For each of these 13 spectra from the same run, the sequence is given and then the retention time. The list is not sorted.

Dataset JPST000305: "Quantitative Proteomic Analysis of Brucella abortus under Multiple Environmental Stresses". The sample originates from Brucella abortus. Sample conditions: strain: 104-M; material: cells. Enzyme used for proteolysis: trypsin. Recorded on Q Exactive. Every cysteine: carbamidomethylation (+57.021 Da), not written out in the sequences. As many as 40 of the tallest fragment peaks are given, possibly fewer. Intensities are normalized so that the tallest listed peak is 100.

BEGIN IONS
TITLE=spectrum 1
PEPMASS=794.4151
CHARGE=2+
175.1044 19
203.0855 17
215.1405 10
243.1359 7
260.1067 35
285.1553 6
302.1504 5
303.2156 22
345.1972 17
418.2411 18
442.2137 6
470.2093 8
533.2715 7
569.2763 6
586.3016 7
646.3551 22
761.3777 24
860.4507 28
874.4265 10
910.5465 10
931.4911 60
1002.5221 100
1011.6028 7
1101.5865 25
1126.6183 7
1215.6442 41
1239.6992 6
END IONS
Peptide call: AMGLNVAAVDIDDRK
Reliability: 0.99
Fragment matches: {"203.0855": "b2", "260.1067": "b3", "285.1553": "internal GLN", "303.2156": "y2", "418.2411": "y3", "470.2093": "b5-NH3", "533.2715": "y4", "569.2763": "b6-NH3", "586.3016": "b6", "646.3551": "y5", "761.3777": "y6", "860.4507": "y7", "931.4911": "y8", "1002.5221": "y9", "1101.5865": "y10", "1215.6442": "y11"}
Eluted at 47.8 min

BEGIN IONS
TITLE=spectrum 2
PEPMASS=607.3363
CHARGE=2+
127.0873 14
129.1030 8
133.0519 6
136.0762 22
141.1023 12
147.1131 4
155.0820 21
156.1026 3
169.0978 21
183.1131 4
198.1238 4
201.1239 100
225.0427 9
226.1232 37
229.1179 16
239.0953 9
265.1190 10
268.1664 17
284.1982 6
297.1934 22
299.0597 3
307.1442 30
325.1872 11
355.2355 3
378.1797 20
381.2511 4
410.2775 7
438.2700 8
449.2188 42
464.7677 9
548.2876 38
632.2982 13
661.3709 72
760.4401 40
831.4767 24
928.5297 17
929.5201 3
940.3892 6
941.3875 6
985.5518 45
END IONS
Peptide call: DIGPAVLVAACK
Reliability: 0.99
Fragment matches: {"127.0873": "internal GP-CO", "129.1030": "y1-H2O", "141.1023": "internal PA-CO", "147.1131": "y1", "155.0820": "internal GP", "169.0978": "internal PA", "201.1239": "a2", "229.1179": "b2", "268.1664": "internal IGP", "284.1982": "internal AVL", "307.1442": "y2", "325.1872": "internal GPAV", "355.2355": "internal LVAA", "378.1797": "y3", "381.2511": "internal PAVL", "449.2188": "y4", "464.7677": "y9 2+", "548.2876": "y5", "661.3709": "y6", "760.4401": "y7", "831.4767": "y8", "928.5297": "y9", "985.5518": "y10"}
Eluted at 52.0 min

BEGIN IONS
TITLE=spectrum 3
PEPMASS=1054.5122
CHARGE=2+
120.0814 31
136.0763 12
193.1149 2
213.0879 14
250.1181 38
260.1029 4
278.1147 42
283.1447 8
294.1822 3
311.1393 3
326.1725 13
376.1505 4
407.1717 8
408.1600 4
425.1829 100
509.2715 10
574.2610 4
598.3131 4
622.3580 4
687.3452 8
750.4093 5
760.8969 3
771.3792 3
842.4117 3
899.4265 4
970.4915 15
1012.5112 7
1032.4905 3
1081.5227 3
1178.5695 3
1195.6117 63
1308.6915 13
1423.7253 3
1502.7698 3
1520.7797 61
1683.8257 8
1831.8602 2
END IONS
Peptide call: NYFYPDLPQGYQISQFK
Reliability: 0.99
Fragment matches: {"120.0814": "imm F", "136.0763": "imm Y", "213.0879": "internal PD", "250.1181": "a2", "260.1029": "b2-H2O", "278.1147": "b2", "283.1447": "internal YF-CO", "294.1822": "y2", "311.1393": "internal YF", "326.1725": "internal PDL", "376.1505": "internal YPD", "407.1717": "b3-H2O", "408.1600": "b3-NH3", "425.1829": "b3", "509.2715": "y4", "574.2610": "internal PQGYQ", "598.3131": "y10 2+", "622.3580": "y5", "687.3452": "internal PQGYQI", "750.4093": "y6", "760.8969": "y13 2+", "842.4117": "y14 2+", "970.4915": "y8", "1081.5227": "y9-NH3", "1178.5695": "y10-NH3", "1195.6117": "y10", "1308.6915": "y11", "1423.7253": "y12", "1502.7698": "y13-H2O", "1520.7797": "y13", "1683.8257": "y14"}
Eluted at 65.8 min

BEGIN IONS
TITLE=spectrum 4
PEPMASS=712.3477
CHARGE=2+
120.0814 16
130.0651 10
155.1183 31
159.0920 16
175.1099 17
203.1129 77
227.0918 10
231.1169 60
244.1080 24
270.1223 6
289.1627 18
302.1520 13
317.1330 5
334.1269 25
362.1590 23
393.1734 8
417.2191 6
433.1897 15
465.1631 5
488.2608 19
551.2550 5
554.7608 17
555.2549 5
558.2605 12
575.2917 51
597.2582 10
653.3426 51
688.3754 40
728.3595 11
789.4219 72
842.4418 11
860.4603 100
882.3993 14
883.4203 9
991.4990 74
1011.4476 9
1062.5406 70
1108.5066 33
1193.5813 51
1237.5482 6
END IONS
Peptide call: VMMAMATLSAQGGR
Reliability: 0.99
Fragment matches: {"231.1169": "b2", "289.1627": "y3", "334.1269": "internal MMA", "362.1590": "b3", "417.2191": "y4", "433.1897": "b4", "488.2608": "y5", "558.2605": "y6-NH3", "575.2917": "y6", "688.3754": "y7", "789.4219": "y8", "842.4418": "y9-H2O", "860.4603": "y9", "991.4990": "y10", "1062.5406": "y11", "1193.5813": "y12"}
Eluted at 48.5 min

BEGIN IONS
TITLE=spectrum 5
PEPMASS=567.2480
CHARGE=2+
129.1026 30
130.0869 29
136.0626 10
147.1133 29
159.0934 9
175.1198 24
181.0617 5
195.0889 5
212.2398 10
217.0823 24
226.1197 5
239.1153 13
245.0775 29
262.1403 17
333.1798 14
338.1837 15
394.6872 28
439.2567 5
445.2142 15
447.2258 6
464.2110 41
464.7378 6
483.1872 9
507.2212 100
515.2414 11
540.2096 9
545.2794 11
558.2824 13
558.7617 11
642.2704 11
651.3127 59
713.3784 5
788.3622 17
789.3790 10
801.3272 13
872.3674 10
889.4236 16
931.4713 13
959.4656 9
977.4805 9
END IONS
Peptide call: DETHGFNADK
Reliability: 0.99
Fragment matches: {"129.1026": "y1-H2O", "130.0869": "y1-NH3", "147.1133": "y1", "195.0889": "internal HG", "217.0823": "a2", "239.1153": "internal TH", "245.0775": "b2", "262.1403": "y2", "333.1798": "y3", "394.6872": "y7 2+", "445.2142": "y8 2+", "447.2258": "y4", "483.1872": "b4", "540.2096": "b5", "651.3127": "y6", "788.3622": "y7", "801.3272": "b7", "872.3674": "b8", "889.4236": "y8"}
Eluted at 16.7 min

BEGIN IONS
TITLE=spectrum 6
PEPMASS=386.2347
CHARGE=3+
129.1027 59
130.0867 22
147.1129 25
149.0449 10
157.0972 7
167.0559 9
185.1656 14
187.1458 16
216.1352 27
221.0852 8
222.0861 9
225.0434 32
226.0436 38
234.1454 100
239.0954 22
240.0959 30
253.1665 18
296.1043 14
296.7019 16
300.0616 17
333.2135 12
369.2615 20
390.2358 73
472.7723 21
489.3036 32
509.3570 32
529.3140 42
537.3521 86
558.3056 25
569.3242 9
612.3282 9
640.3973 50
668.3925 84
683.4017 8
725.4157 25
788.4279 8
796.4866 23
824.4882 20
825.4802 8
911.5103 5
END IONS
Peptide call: VLRPAMVGVSK
Reliability: 0.99
Fragment matches: {"129.1027": "y1-H2O", "130.0867": "y1-NH3", "147.1129": "y1", "157.0972": "internal VG", "185.1656": "a2", "216.1352": "y2-H2O", "234.1454": "y2", "333.2135": "y3", "369.2615": "b3", "390.2358": "y4", "472.7723": "y9 2+", "489.3036": "y5", "509.3570": "a5", "529.3140": "y10 2+", "537.3521": "b5", "640.3973": "a6", "668.3925": "b6", "788.4279": "y8", "796.4866": "a8", "824.4882": "b8"}
Eluted at 31.1 min

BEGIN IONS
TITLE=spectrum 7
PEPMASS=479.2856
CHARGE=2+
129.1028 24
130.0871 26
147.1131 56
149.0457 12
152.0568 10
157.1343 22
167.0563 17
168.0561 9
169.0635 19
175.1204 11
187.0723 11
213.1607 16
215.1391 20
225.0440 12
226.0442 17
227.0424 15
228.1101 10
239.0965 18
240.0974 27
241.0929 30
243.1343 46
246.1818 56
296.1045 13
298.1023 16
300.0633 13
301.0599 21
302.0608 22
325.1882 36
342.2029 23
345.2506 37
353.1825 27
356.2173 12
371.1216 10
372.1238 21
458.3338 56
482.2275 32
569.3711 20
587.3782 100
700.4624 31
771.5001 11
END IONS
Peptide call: EGALEIVVK
Reliability: 0.99
Fragment matches: {"129.1028": "y1-H2O", "130.0871": "y1-NH3", "147.1131": "y1", "169.0635": "b2-H2O", "187.0723": "b2", "213.1607": "internal IV", "215.1391": "internal LE-CO", "240.0974": "b3-H2O", "243.1343": "internal LE", "246.1818": "y2", "342.2029": "internal EIV", "345.2506": "y3", "353.1825": "b4-H2O", "356.2173": "internal LEI", "458.3338": "y4", "482.2275": "b5-H2O", "569.3711": "y5-H2O", "587.3782": "y5", "700.4624": "y6", "771.5001": "y7"}
Eluted at 44.9 min

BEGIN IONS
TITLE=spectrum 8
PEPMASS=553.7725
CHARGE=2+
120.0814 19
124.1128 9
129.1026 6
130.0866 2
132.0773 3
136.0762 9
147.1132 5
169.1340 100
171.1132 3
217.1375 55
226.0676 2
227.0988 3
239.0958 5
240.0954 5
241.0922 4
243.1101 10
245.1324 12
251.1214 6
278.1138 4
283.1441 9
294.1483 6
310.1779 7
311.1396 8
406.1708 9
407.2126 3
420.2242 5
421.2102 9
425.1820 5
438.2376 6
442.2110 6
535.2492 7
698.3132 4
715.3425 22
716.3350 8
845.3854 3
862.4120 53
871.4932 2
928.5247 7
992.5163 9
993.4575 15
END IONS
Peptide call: LMFYNQYK
Reliability: 0.99
Fragment matches: {"120.0814": "imm F", "129.1026": "y1-H2O", "130.0866": "y1-NH3", "136.0762": "imm Y", "147.1132": "y1", "217.1375": "a2", "243.1101": "internal NQ", "245.1324": "b2", "278.1138": "internal YN", "283.1441": "internal FY-CO", "310.1779": "y2", "311.1396": "internal FY", "406.1708": "internal YNQ", "420.2242": "y3-H2O", "421.2102": "y3-NH3", "425.1820": "internal FYN", "438.2376": "y3", "535.2492": "y4-NH3", "698.3132": "y5-NH3", "715.3425": "y5", "845.3854": "y6-NH3", "862.4120": "y6", "993.4575": "y7"}
Eluted at 46.5 min

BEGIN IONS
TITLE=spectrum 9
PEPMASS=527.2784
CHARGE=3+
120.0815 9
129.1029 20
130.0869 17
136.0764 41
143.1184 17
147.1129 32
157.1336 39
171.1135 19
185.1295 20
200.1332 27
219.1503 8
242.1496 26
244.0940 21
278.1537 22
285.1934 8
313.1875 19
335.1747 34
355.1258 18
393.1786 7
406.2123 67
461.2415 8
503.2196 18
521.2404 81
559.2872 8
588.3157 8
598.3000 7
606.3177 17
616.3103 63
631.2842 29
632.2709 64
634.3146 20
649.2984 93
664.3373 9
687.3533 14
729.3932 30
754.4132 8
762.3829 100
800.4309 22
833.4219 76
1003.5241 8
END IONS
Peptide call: LGTYAAGLALQDAGMK
Reliability: 0.99
Fragment matches: {"129.1029": "y1-H2O", "130.0869": "y1-NH3", "136.0764": "imm Y", "143.1184": "a2", "147.1129": "y1", "157.1336": "internal LA-CO", "171.1135": "b2", "185.1295": "internal LA", "242.1496": "internal LQ", "244.0940": "internal QD", "278.1537": "y2", "313.1875": "internal ALQ", "335.1747": "y3", "393.1786": "internal GTYA", "406.2123": "y4", "521.2404": "y5", "559.2872": "b6-H2O", "616.3103": "b7-H2O", "631.2842": "y6-H2O", "632.2709": "y6-NH3", "634.3146": "b7", "649.2984": "y6", "729.3932": "b8-H2O", "762.3829": "y7", "800.4309": "b9-H2O", "833.4219": "y8", "1003.5241": "y10"}
Eluted at 54.6 min

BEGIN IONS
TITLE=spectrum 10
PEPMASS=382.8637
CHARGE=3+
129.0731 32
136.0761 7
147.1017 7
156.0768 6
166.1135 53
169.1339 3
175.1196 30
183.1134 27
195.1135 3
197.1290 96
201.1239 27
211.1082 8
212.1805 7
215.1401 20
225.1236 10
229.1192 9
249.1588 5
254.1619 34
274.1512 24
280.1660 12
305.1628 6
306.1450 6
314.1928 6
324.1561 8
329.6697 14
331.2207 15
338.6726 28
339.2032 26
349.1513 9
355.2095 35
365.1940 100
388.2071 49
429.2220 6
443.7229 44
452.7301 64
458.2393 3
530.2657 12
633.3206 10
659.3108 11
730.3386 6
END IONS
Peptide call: EIEVETDRR
Reliability: 0.99
Fragment matches: {"166.1135": "y2 2+", "175.1196": "y1", "201.1239": "internal EV-CO", "211.1082": "internal EV-H2O", "215.1401": "a2", "225.1236": "b2-H2O", "229.1192": "internal EV", "274.1512": "y4 2+", "314.1928": "y2-NH3", "329.6697": "y5-H2O 2+", "331.2207": "y2", "338.6726": "y5 2+", "388.2071": "y6 2+", "429.2220": "y3-NH3", "443.7229": "y7-H2O 2+", "452.7301": "y7 2+", "530.2657": "y4-NH3", "659.3108": "y5-NH3"}
Eluted at 18.5 min

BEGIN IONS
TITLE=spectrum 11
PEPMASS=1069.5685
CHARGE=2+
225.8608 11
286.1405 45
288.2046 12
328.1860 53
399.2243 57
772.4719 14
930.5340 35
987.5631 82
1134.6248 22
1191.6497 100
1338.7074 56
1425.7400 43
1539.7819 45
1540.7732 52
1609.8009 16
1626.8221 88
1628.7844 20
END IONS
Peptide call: IDVALSNSFGFGGTNASLVLR
Reliability: 0.99
Fragment matches: {"286.1405": "internal DVA", "288.2046": "y2", "328.1860": "b3", "399.2243": "b4", "772.4719": "y7", "930.5340": "y9", "987.5631": "y10", "1134.6248": "y11", "1191.6497": "y12", "1338.7074": "y13", "1425.7400": "y14", "1539.7819": "y15", "1540.7732": "y15 iso1", "1609.8009": "y16-NH3", "1626.8221": "y16"}
Eluted at 70.8 min

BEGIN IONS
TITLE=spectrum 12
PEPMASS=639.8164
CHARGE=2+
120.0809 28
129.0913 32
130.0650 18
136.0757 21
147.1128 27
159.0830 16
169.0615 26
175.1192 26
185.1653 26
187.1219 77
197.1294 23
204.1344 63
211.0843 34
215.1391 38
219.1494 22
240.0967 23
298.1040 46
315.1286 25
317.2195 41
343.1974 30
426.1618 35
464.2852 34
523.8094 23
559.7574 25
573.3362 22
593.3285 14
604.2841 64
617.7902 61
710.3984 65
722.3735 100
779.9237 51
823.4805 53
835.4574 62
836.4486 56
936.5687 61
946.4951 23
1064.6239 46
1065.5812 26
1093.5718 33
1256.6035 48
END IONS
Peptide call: EGEQIEEFLGK
Reliability: 0.99
Fragment matches: {"120.0809": "imm F", "147.1128": "y1", "169.0615": "b2-H2O", "204.1344": "y2", "298.1040": "b3-H2O", "315.1286": "internal GEQ", "317.2195": "y3", "426.1618": "b4-H2O", "464.2852": "y4", "593.3285": "y5", "722.3735": "y6", "835.4574": "y7", "946.4951": "y8-NH3"}
Eluted at 53.9 min

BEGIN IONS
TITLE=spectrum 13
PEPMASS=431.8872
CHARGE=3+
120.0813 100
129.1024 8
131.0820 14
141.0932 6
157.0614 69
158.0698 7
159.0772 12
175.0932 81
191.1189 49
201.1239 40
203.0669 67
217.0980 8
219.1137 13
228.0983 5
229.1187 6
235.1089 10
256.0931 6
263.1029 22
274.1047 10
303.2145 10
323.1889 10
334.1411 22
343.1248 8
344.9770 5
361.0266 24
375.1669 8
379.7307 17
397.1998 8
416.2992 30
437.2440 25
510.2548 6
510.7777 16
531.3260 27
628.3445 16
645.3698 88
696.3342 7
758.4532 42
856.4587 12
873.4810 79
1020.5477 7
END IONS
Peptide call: SDAFDINDLKR
Reliability: 0.99
Fragment matches: {"120.0813": "imm F", "191.1189": "internal AF-CO", "201.1239": "internal DI-CO", "203.0669": "b2", "219.1137": "internal AF", "229.1187": "internal DI", "235.1089": "internal FD-CO", "256.0931": "b3-H2O", "263.1029": "internal FD", "274.1047": "b3", "303.2145": "y2", "323.1889": "y5 2+", "334.1411": "internal DAF", "379.7307": "y6 2+", "416.2992": "y3", "437.2440": "y7 2+", "510.7777": "y8 2+", "531.3260": "y4", "628.3445": "y5-NH3", "645.3698": "y5", "758.4532": "y6", "856.4587": "y7-NH3", "873.4810": "y7", "1020.5477": "y8"}
Eluted at 43.9 min